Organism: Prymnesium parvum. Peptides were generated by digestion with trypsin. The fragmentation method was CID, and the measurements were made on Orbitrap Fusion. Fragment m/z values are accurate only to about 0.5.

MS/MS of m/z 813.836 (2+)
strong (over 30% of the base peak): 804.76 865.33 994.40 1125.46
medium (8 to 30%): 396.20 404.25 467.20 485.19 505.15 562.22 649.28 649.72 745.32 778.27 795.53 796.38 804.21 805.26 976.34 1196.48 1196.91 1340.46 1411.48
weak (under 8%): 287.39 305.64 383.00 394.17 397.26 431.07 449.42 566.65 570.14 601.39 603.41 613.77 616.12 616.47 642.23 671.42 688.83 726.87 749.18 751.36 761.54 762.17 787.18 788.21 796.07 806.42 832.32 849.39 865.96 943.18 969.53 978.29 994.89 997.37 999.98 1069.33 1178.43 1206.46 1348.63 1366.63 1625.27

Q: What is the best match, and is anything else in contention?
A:
#1 QSAGSAMESESGTC[+57.0215]PK: 99%

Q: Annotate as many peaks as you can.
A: 404.25 is y3; 431.07 is b5; 485.19 is b6-NH3; 505.15 is y4; 562.22 is y5; 616.12 is b7-NH3; 642.23 is y12++; 649.28 is y6; 745.32 is b8-NH3; 762.17 is b8; 778.27 is y7; 804.76 is parent-H2O++; 832.32 is b9-NH3; 849.39 is b9; 865.33 is y8; 976.34 is y9-H2O; 978.29 is b10; 994.40 is y9; 1125.46 is y10; 1178.43 is y11-H2O; 1196.48 is y11; 1206.46 is b13-NH3; 1340.46 is y13; 1366.63 is b14-NH3; 1411.48 is y14